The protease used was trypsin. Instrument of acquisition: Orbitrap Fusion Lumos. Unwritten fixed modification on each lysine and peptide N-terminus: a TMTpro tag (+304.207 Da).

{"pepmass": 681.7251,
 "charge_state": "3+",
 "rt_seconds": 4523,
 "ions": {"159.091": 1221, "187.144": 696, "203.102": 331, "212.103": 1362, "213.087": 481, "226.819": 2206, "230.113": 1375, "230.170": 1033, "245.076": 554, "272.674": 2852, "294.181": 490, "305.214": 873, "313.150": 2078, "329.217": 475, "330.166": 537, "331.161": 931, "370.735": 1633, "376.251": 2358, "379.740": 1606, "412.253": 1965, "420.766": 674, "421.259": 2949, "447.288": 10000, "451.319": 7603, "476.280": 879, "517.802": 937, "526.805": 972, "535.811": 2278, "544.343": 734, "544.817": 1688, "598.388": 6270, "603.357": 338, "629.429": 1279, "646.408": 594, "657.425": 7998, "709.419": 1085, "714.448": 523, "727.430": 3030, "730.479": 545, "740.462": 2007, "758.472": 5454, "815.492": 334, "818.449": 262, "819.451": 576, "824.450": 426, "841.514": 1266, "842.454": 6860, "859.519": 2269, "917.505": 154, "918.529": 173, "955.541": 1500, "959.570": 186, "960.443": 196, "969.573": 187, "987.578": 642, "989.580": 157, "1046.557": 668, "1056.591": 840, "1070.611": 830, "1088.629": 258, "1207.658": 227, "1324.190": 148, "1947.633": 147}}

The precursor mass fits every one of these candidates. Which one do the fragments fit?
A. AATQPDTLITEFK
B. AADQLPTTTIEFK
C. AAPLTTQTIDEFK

Which one? C, AAPLTTQTIDEFK. Totals of matched b and y ions: 5 for A, 6 for B and 14 for C.

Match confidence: high
Peaks accounted for:
| m/z | ion |
|---|---|
| 203.102 | TT internal |
| 212.103 | TQ-18 internal |
| 230.113 | TQ internal |
| 245.076 | DE internal |
| 305.214 | whole tag |
| 313.150 | TTQ-18 internal |
| 330.166 | TID internal |
| 331.161 | TTQ internal |
| 376.251 | b1 |
| 447.288 | b2 |
| 451.319 | y1 |
| 544.343 | b3 |
| 598.388 | y2 |
| 629.429 | a4 |
| 657.425 | b4 |
| 709.419 | y3-18 |
| 727.430 | y3 |
| 730.479 | a5 |
| 740.462 | b5-18 |
| 758.472 | b5 |
| 824.450 | y4-18 |
| 841.514 | b6-18 |
| 842.454 | y4 |
| 859.519 | b6 |
| 955.541 | y5 |
| 969.573 | b7-18 |
| 987.578 | b7 |
| 1056.591 | y6 |
| 1070.611 | b8-18 |
| 1088.629 | b8 |